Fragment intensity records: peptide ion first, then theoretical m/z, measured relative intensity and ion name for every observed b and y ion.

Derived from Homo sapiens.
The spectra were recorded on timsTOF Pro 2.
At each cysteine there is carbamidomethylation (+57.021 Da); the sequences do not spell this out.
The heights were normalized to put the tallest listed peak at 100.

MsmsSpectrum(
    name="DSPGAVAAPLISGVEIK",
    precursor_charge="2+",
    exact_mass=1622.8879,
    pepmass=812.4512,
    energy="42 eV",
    mz=[389.239,428.178,488.308,527.246,598.283,632.361,669.320,955.582,992.541,1026.619,1079.573,1097.656,1136.595,1196.725,1324.783],
    intensity=[50,63,43,71,74,95,50,41,37,98,23,100,46,34,58],
    ann=["y3","b5","y4","b6","b7","y6","b8","y9","b11","y10","b12","y11","b13","y12","y14"]
)

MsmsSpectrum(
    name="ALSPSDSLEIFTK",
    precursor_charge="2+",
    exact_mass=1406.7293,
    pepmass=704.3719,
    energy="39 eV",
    mz=[248.160,272.160,395.229,508.313,571.272,637.356,658.304,750.440,771.388,837.472,900.431,952.499,1013.515,1039.531,1136.583,1223.615,1261.631],
    intensity=[100,23,91,15,32,16,21,37,36,15,38,36,35,72,37,28,53],
    ann=["y2","b3","y3","y4","b6","y5","b7","y6","b8","y7","b9","y8","b10","y9","y10","y11","b12"]
)

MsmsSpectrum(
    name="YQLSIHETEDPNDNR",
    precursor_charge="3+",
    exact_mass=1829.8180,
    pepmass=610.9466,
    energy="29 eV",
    mz=[292.129,308.146,518.232,613.755,615.284,713.813,714.326,730.311,770.355,771.839,834.385,859.354,960.402,972.479,1089.444,1101.521,1216.548],
    intensity=[30,32,55,43,35,22,42,42,100,46,33,30,21,33,23,20,26],
    ann=["b2","y5²⁺","y4","y10²⁺","y5","y12²⁺","b12²⁺","y6","y13²⁺","b13²⁺","y14²⁺","y7","y8","b8","y9","b9","b10"]
)

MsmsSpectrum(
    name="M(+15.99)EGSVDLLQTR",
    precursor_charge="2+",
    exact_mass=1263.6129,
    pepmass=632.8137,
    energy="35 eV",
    mz=[517.309,630.393,635.234,745.420,748.318,844.489,931.521,988.542,1117.585],
    intensity=[66,100,37,40,48,75,47,39,34],
    ann=["y4","y5","b6","y6","b7","y7","y8","y9","y10"]
)

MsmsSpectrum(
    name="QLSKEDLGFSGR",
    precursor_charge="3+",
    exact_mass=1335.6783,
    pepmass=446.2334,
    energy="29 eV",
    mz=[242.150,319.172,457.277,466.241,504.759,523.262,548.275,553.280,586.320,636.346,701.346,751.373,871.452,880.416,1095.543],
    intensity=[65,100,42,100,88,99,98,51,36,21,30,66,19,46,43],
    ann=["b2","y3","b4","y4","y9²⁺","y5","y10²⁺","b10²⁺","b5","y6","b6","y7","b8","y8","y10"]
)

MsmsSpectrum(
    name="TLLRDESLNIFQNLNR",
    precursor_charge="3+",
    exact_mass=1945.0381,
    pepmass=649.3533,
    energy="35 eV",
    mz=[201.627,402.246,516.289,521.780,578.322,644.347,728.394,791.416,815.426,866.460,904.500,928.510,1018.543,1042.553,1155.637],
    intensity=[6,54,55,67,54,100,29,81,33,30,14,44,70,35,29],
    ann=["y3²⁺","y3","y4","b9²⁺","b10²⁺","y5","b6","y6","b7","y14²⁺","y7","b8","y8","b9","b10"]
)

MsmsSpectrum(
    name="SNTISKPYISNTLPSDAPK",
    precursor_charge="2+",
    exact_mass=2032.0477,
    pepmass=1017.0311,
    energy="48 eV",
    mz=[614.314,727.398,891.457,1029.521,1530.816],
    intensity=[72,66,100,86,9],
    ann=["y6","y7","b8","y10","y14"]
)

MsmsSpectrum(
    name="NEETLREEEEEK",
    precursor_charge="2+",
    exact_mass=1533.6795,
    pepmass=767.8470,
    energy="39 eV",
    mz=[405.198,534.241,587.267,663.283,792.326,872.411,1001.453,1130.496,1162.559,1259.539,1388.581],
    intensity=[74,26,66,31,100,64,41,42,8,42,28],
    ann=["y3","y4","b5","y5","y6","b7","b8","b9","y9","b10","b11"]
)

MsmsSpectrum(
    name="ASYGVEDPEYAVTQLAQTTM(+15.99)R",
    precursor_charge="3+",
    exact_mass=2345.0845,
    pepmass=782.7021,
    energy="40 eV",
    mz=[423.202,533.271,652.308,722.299,723.345,836.429,948.395,964.488,1065.536,1111.458,1235.641,1281.563,1382.611],
    intensity=[48,50,55,76,100,39,41,50,41,54,68,43,37],
    ann=["y3","y9²⁺","y5","b7","y6","y7","b9","y8","y9","b10","y11","b12","b13"]
)

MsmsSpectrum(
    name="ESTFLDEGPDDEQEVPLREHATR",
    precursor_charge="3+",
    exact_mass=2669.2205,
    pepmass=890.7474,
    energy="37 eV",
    mz=[465.198,578.282,732.881,879.373,924.945,989.467,1046.980,1103.522,1177.056],
    intensity=[65,100,70,53,88,89,78,68,85],
    ann=["b4","b5","y12²⁺","b8","y16²⁺","y17²⁺","y18²⁺","y19²⁺","y20²⁺"]
)

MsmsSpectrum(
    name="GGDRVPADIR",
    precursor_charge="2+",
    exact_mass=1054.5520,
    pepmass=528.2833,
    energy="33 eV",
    mz=[288.203,386.178,403.230,474.267,485.247,571.320,653.337,670.388,768.363,881.448],
    intensity=[39,5,5,2,8,18,8,19,100,7],
    ann=["y2","b4","y3","y4","b5","y5","b7","y6","b8","b9"]
)

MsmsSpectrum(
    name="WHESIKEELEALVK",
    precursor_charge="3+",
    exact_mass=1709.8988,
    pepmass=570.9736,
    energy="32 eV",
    mz=[324.146,430.302,453.188,455.725,529.808,540.220,559.345,576.788,629.866,641.309,653.304,672.429,676.828,694.388,733.370,762.917,781.399,801.472,910.442,930.514,1039.484,1258.725,1352.648],
    intensity=[44,26,48,88,49,61,7,75,100,67,40,69,69,73,41,79,10,60,13,60,34,45,43],
    ann=["b2","y4","b3","b7²⁺","y9²⁺","b4","y5","b9²⁺","y11²⁺","b10²⁺","b5","y6","b11²⁺","y12²⁺","b12²⁺","y13²⁺","b6","y7","b7","y8","b8","y11","b11"]
)

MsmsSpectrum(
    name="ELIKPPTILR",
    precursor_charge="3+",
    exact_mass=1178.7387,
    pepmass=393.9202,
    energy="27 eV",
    mz=[288.203,300.197,339.713,348.724,401.287,412.771,484.313,502.335,503.321,581.366,599.388,678.419,696.440,824.535],
    intensity=[23,48,65,95,92,91,46,51,55,39,71,63,100,34],
    ann=["y2","y5²⁺","b6²⁺","y6²⁺","y3","y7²⁺","b4","y4","b9²⁺","b5","y5","b6","y6","y7"]
)

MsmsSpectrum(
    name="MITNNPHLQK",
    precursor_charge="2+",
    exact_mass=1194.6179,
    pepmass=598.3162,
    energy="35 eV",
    mz=[245.132,346.180,388.255,525.314,622.367,736.410,850.453,921.461,951.501,1049.520,1064.585],
    intensity=[87,76,10,64,79,100,74,86,100,42,67],
    ann=["b2","b3","y3","y4","y5","y6","y7","b8","y8","b9","y9"]
)